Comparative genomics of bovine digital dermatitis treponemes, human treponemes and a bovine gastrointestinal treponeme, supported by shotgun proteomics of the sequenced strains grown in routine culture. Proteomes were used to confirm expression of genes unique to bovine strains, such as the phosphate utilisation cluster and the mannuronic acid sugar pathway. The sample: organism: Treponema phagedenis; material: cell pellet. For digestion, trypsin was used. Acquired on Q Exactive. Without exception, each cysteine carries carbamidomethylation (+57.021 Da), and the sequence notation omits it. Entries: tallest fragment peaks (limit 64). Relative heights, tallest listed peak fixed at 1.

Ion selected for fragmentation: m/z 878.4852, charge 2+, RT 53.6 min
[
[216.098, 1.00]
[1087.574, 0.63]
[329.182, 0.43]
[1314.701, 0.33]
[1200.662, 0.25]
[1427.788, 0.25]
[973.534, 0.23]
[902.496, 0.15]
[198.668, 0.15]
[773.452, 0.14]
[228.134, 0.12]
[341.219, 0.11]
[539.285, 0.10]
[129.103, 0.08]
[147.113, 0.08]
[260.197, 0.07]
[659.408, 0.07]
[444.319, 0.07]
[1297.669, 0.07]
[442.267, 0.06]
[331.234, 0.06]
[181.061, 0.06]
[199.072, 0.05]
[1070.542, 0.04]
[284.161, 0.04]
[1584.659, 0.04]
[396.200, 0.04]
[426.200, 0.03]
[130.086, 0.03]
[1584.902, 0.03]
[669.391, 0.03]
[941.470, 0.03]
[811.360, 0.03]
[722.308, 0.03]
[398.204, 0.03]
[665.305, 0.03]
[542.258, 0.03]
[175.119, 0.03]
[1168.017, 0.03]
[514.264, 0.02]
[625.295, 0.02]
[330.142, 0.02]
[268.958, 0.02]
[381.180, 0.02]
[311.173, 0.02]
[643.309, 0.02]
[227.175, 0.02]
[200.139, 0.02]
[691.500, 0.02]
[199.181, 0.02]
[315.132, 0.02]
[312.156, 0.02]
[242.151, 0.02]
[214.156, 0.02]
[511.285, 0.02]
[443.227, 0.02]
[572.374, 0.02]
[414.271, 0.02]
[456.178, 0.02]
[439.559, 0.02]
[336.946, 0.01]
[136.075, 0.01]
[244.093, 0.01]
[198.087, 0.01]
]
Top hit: SQILNLNAENSQLAIK (99%)
Chemical formula: C75H130N22O26
Mass error: +1.8 ppm
Share of listed intensity explained: 85%
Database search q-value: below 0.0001
Observed mass: 1754.956 Da
Stretches of unproven order: S1-Q2
Marked peaks: 147.113 = y1 | 260.197 = y2 | 331.234 = y3 | 444.319 = y4 | 572.374 = y5 | 659.408 = y6 | 773.452 = y7 | 902.496 = y8 | 973.534 = y9 | 1087.574 = y10 | 1200.662 = y11 | 1314.701 = y12 | 1427.788 = y13 | 216.098 = b2 | 329.182 = b3 | 442.267 = b4 | 669.391 = b6 | 129.103 = y1-H2O | 130.086 = y1-NH3 | 1070.542 = y10-NH3 | 1297.669 = y12-NH3 | 198.087 = b2-H2O | 199.072 = b2-NH3 | 311.173 = b3-H2O | 312.156 = b3-NH3 | 539.285 = b5-NH3 | 414.271 = a4 | 199.181 = internal IL-CO | 200.139 = internal LN-CO | 214.156 = internal QI-CO | 227.175 = internal IL | 228.134 = internal LN | 242.151 = internal QI | 244.093 = internal EN | 315.132 = internal NAE | 330.142 = internal NSQ | 341.219 = internal ILN | 443.227 = internal NSQL